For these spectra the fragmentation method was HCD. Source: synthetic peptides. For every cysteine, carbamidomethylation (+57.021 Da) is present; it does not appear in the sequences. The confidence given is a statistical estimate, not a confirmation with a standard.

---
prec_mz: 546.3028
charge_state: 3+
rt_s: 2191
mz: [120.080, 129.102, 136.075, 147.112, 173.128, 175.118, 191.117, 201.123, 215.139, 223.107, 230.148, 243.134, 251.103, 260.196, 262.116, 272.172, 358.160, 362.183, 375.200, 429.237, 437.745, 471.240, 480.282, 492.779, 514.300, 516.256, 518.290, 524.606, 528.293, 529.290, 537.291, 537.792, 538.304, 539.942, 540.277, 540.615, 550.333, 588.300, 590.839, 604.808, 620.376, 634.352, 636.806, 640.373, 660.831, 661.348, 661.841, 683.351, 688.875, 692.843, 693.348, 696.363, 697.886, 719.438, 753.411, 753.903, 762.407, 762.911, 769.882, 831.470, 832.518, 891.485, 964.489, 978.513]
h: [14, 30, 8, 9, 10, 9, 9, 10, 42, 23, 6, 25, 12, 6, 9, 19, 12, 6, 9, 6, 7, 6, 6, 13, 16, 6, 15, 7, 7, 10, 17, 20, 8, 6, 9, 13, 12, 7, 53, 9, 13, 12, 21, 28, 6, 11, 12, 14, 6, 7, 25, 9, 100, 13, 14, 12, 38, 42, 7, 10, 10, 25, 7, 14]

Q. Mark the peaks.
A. 147.112 = y1, 492.779 = y7^2, 590.839 = y9^2, 640.373 = y10^2, 697.886 = y11^2, 762.407 = y12^2, 243.134 = b2, 358.160 = b3, 129.102 = y1-18, 688.875 = y11-18^2, 215.139 = a2, 588.300 = int(HFFR), 120.080 = immonium F, 762.911 = y12^2+i

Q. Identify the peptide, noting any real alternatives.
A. LEDVPVHFFRLHK
Confidence in the match: almost certain
Other possibilities: none

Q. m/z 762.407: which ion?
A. What appears at m/z 762.407 is y12^2, namely the last 12 residues (EDVPVHFFRLHK), charge 2+.

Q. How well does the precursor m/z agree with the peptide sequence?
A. Expected m/z 546.3035; deviation -1.2 ppm.

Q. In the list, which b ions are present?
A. b2 and b3.